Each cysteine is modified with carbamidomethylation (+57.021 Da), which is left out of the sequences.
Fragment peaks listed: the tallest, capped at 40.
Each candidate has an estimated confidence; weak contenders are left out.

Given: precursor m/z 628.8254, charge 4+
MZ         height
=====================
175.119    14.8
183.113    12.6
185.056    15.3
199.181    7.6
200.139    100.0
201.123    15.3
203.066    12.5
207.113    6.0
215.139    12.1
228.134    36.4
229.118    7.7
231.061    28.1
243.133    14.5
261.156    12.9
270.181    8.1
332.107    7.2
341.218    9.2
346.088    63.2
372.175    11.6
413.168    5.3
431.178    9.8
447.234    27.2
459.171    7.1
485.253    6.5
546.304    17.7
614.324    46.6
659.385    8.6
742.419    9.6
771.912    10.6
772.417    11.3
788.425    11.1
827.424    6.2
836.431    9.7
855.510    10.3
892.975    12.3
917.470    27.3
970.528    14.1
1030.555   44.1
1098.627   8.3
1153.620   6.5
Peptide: DDDIVGILETDDIKDLKPLNDR
Confidence in the match: 0.65
Close rivals: DDDIVGILETDEVKDLKPLNDR - 0.35
Labelled peaks for the leading candidate:
175.119  y1
203.066  a2
231.061  b2
270.181  int. IVG
332.107  int. TDD
346.088  b3
431.178  a4
459.171  b4
614.324  y5
742.419  y6
771.912  y13++
772.417  y13++ iso1
827.424  y14-H2O++
836.431  y14++
855.510  y7
892.975  y15++
970.528  y8
1098.627  y9

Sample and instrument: Sample species: Glycine max. Sample conditions: material: leaf; setting: growth chamber, vermiculite; time: 28 days after planting. Enzymatic digestion was performed using trypsin. Instrument used: Q Exactive HF.